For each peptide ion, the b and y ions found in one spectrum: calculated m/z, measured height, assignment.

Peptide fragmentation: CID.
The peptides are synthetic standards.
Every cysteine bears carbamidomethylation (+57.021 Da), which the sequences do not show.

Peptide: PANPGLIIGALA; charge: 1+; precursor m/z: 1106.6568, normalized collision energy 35
437.214, 2 <b5>
550.298, 11 <b6>
557.366, 2 <y6>
663.382, 28 <b7>
776.466, 39 <b8>
824.524, 32 <y9>
833.488, 10 <b9>
904.525, 52 <b10>
938.567, 2 <y10>
1017.609, 100 <b11>

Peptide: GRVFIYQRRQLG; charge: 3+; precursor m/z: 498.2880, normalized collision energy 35
189.123, 2 <y2>
214.130, 5 <b2>
287.179, 2 <b5 2+>
313.198, 3 <b3>
315.196, 2 <y5 2+>
317.182, 1 <y3>
368.711, 3 <b6 2+>
379.225, 4 <y6 2+>
432.740, 7 <b7 2+>
460.267, 39 <b4>
473.283, 59 <y4>
510.791, 5 <b8 2+>
517.299, 21 <y8 2+>
573.351, 42 <b5>
588.841, 18 <b9 2+>
590.833, 51 <y9 2+>
640.367, 100 <y10 2+>
652.870, 3 <b10 2+>
709.412, 2 <b11 2+>
736.414, 10 <b6>
864.473, 2 <b7>

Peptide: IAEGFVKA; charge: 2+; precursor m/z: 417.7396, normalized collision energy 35
185.128, 43 <b2>
218.150, 11 <y2>
314.171, 11 <b3>
317.218, 6 <y3>
325.679, 2 <y6 2+>
361.198, 2 <y7 2+>
371.193, 3 <b4>
373.216, 37 <b7 2+>
464.287, 5 <y4>
518.261, 4 <b5>
521.308, 31 <y5>
617.329, 25 <b6>
650.351, 100 <y6>
721.388, 26 <y7>
745.424, 7 <b7>

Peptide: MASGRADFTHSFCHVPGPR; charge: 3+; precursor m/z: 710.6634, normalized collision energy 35
263.161, 1 <y5 2+>
272.172, 3 <y2>
290.117, 3 <b3>
329.193, 2 <y3>
331.690, 4 <y6 2+>
345.155, 1 <b7 2+>
347.138, 4 <b4>
411.706, 3 <y7 2+>
418.690, 3 <b8 2+>
426.246, 30 <y4>
469.213, 3 <b9 2+>
485.240, 3 <y8 2+>
503.239, 4 <b5>
525.314, 15 <y5>
528.756, 8 <y9 2+>
537.743, 9 <b10 2+>
574.277, 4 <b6>
581.259, 16 <b11 2+>
597.285, 11 <y10 2+>
647.809, 20 <y11 2+>
654.793, 20 <b12 2+>
662.373, 28 <y6>
689.304, 100 <b7>
721.343, 5 <y12 2+>
734.808, 12 <b13 2+>
778.857, 7 <y13 2+>
803.338, 28 <b14 2+>
814.375, 8 <y14 2+>
822.404, 25 <y7>
836.372, 13 <b8>
852.872, 28 <b15 2+>
892.426, 11 <y15 2+>
901.398, 7 <b16 2+>
920.937, 6 <y16 2+>
929.909, 9 <b17 2+>
937.420, 13 <b9>
964.453, 18 <y17 2+>
969.472, 15 <y8>
978.436, 8 <b18 2+>
1056.504, 12 <y9>
1074.479, 9 <b10>
1161.511, 4 <b11>
1193.563, 2 <y10>
1308.579, 2 <b12>